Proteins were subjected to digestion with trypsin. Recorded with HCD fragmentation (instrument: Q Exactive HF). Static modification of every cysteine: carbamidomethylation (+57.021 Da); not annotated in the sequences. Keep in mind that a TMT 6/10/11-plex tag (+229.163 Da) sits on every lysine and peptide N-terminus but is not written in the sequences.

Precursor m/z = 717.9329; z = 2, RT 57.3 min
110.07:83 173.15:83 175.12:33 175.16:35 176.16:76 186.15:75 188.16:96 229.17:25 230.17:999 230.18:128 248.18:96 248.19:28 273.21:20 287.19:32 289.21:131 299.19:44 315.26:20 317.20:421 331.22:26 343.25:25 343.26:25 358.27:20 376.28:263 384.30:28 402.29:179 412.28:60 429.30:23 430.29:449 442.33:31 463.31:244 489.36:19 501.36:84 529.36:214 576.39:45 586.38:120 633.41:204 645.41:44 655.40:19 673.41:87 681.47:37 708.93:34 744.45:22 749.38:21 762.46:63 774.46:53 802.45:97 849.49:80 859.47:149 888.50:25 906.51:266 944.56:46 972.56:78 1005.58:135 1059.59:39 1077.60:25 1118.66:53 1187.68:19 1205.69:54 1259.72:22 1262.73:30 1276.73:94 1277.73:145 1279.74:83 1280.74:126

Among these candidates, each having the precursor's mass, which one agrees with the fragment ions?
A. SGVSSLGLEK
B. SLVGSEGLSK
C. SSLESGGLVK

The answer is B, SLVGSEGLSK. The number of matched b and y ions is 4 for A, 18 for B and 4 for C.

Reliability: 0.99
Annotation:
| m/z | ion |
|---|---|
| 230.17 | cleaved tag |
| 289.21 | a1 |
| 317.20 | b1 |
| 358.27 | y1-H2O |
| 376.28 | y1 |
| 402.29 | a2 |
| 412.28 | b2-H2O |
| 430.29 | b2 |
| 463.31 | y2 |
| 501.36 | a3 |
| 529.36 | b3 |
| 576.39 | y3 |
| 586.38 | b4 |
| 633.41 | y4 |
| 645.41 | a5 |
| 655.40 | b5-H2O |
| 673.41 | b5 |
| 708.93 | p-H2O++ |
| 744.45 | y5-H2O |
| 762.46 | y5 |
| 774.46 | a6 |
| 802.45 | b6 |
| 849.49 | y6 |
| 859.47 | b7 |
| 888.50 | y7-H2O |
| 906.51 | y7 |
| 944.56 | a8 |
| 972.56 | b8 |
| 1005.58 | y8 |
| 1059.59 | b9 |
| 1118.66 | y9 |